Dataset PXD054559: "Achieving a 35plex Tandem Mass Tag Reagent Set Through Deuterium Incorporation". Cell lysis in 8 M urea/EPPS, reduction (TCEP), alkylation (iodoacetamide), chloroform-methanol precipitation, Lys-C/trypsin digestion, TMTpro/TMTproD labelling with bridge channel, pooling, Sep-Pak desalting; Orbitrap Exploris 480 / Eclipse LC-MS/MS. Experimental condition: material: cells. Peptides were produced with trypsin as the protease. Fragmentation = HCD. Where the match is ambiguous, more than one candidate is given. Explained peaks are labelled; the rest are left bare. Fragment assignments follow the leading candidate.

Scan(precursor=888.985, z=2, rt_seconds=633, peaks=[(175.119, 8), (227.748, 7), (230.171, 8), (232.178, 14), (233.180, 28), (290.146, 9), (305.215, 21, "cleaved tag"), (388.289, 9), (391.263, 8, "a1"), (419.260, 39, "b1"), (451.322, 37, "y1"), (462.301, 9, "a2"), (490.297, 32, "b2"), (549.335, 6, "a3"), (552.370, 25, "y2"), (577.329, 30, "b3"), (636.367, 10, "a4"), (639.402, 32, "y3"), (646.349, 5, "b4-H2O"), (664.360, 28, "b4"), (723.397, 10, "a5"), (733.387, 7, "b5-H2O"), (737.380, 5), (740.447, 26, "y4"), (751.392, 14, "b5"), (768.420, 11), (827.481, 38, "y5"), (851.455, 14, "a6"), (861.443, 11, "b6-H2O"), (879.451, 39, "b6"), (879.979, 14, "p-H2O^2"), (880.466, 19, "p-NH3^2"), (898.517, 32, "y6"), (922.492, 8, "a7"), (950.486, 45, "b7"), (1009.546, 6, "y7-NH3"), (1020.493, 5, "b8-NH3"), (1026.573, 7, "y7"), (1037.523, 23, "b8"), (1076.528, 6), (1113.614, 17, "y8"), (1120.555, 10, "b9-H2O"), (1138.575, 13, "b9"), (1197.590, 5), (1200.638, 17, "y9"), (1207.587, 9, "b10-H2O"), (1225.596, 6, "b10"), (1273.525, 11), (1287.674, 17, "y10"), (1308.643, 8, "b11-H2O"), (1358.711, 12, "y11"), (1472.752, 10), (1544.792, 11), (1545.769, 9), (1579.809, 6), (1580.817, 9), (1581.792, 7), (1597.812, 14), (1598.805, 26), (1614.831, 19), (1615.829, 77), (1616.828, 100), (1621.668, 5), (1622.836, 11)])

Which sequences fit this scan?
1) [TMTpro]-NASSSQASTSTK[TMTpro] | confident, 99%

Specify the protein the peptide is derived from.
Melanoma-associated antigen B2 (MAGEB2, O15479), residues 93 to 104.

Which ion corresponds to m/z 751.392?
The identity of the m/z 751.392 peak is b5: the first 5 residues (NASSS), charge 1+.